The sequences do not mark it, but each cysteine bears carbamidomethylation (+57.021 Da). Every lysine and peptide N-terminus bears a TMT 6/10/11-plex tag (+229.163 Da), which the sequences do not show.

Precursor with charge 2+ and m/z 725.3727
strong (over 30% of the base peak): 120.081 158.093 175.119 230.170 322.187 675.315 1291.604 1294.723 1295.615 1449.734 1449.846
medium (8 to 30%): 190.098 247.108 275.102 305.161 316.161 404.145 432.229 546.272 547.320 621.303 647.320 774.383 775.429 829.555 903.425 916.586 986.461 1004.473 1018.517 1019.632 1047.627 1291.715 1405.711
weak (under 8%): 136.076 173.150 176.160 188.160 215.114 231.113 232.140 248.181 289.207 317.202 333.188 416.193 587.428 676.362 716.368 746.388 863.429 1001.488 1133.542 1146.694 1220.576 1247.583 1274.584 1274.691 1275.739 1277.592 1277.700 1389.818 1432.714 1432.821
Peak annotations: {"y1": 175.119, "y2": 232.140, "y3": 333.188, "y5": 547.320, "y6": 676.362, "y7": 775.429, "y9": 1018.517, "y10": 1133.542, "b1": 317.202, "b2": 432.229, "b3": 546.272, "b4": 675.315, "b5": 774.383, "b6": 903.425, "b7": 1004.473, "y1-NH3": 158.093, "y2-NH3": 215.114, "y3-NH3": 316.161, "y9-NH3": 1001.488, "b7-H2O": 986.461, "a1": 289.207, "a4": 647.320, "a5": 746.388, "prec-H2O^2": 716.368, "prec": 1449.734, "cleaved tag": 230.170}
Ranking:
- SDNEVETLTGR, high, 99%
Formula: C56[13C]4H101N16[15N]O24; Calculated monoisotopic mass: 1448.7310 Da; Mass error: -0.1 ppm; Matched intensity: 49%; Bonds covered: 10 of 10; Order taken from the database: none

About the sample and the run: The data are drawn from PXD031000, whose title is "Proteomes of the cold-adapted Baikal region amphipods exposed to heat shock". Sample details: organism: Eulimnogammarus verrucosus; material: whole body; mixed conditions: heat shock (24.6 °C, 24 h), control 6 °C before and after exposition, pooled reference. The sample was digested using trypsin. The experiment used Q Exactive as its mass spectrometer. Multiply charged fragments may be listed at their singly charged m/z, since the data were charge-deconvoluted.